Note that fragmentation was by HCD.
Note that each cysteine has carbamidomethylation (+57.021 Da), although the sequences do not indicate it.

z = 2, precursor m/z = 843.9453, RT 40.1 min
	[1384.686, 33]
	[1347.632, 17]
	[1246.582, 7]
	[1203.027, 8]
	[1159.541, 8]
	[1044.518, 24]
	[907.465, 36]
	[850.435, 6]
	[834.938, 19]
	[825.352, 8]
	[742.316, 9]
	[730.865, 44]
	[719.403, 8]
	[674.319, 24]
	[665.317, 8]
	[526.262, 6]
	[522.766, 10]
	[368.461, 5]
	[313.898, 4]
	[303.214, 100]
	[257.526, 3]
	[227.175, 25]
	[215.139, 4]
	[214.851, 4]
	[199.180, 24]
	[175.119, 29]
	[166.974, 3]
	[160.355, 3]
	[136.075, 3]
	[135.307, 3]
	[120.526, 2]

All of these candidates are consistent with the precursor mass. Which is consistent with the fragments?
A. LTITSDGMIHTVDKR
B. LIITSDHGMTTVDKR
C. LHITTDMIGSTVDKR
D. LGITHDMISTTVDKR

LIITSDHGMTTVDKR, candidate B.

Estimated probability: 99%
Matched peaks:
303.214 → y2
730.865 → y13^2
907.465 → y8
1384.686 → b13
175.119 → y1
227.175 → b2
1044.518 → y9
199.180 → a2
674.319 → y12^2
834.938 → precursor-H2O^2
1347.632 → y12
522.766 → y9^2
665.317 → y12-H2O^2
719.403 → y6
1159.541 → y10
1246.582 → y11
850.435 → y7
526.262 → b10-H2O^2
215.139 → int IT